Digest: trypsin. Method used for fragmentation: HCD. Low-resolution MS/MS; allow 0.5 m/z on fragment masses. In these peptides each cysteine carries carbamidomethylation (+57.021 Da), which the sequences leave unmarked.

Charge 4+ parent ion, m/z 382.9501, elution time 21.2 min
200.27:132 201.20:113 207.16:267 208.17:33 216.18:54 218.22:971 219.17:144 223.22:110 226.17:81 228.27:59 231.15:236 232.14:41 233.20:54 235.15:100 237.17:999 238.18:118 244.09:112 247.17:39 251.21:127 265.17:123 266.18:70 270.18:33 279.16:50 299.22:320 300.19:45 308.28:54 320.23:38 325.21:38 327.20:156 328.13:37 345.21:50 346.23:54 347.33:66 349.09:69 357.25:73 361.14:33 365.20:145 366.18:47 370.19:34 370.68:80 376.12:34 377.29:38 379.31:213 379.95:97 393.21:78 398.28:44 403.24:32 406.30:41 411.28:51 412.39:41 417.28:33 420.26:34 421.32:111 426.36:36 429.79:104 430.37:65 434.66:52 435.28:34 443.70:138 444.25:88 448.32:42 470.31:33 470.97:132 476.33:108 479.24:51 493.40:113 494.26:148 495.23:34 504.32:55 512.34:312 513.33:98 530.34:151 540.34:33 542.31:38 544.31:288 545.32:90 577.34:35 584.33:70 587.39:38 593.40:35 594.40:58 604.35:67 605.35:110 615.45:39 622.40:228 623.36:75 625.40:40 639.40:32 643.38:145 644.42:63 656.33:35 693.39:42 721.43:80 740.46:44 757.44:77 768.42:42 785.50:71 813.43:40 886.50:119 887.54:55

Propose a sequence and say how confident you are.
TYKHINEVYYAK (confidence 99%)

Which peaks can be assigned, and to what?
218.22 -> y2 | 237.17 -> a2 | 265.17 -> b2 | 365.20 -> a3 | 379.31 -> b6²⁺ | 393.21 -> b3 | 443.70 -> y7²⁺ or b7²⁺ | 493.40 -> b8²⁺ | 512.34 -> b4-H2O | 530.34 -> b4 | 544.31 -> y4 | 545.32 -> y4 M+1 | 643.38 -> y5 or b5 | 757.44 -> b6 | 886.50 -> y7 or b7

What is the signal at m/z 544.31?
The annotation at m/z 544.31 is y4, which stands for the last 4 residues (YYAK), charge 1+.